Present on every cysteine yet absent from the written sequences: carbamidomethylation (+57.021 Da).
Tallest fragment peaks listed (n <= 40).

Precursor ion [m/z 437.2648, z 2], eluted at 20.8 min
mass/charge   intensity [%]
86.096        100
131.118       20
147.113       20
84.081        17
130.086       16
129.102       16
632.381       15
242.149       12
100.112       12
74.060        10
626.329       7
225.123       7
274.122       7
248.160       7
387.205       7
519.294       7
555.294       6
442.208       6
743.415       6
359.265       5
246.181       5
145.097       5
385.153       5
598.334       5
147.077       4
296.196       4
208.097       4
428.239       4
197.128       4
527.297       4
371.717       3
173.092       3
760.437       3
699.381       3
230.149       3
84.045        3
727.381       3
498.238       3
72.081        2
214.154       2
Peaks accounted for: 147.11: y1; 246.18: y2; 359.27: y3; 519.29: y4; 632.38: y5; 760.44: y6; 242.15: b2; 129.10: y1-H2O; 130.09: y1-NH3; 743.42: y6-NH3; 225.12: b2-NH3; 498.24: b4-NH3; 214.15: a2; 274.12: internal IC; 387.21: internal ICL; 72.08: imm(V); 84.05: imm(Q-NH3); 84.08: imm(K-NH3); 86.10: imm(L/I)
Interpretation: LQICLVK
Confidence: 0.99
Mods: only the fixed ones
Calculated monoisotopic mass: 872.5154 Da
Precursor error: -0.4 ppm
Bond coverage: 6 of 6
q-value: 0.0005
Neutral mass: 872.515 Da
Stretches of unproven order: none

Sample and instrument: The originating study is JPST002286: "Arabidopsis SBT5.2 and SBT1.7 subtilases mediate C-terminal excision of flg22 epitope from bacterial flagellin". Digestion was done with trypsin. Note that the data were acquired on Q Exactive with HCD fragmentation.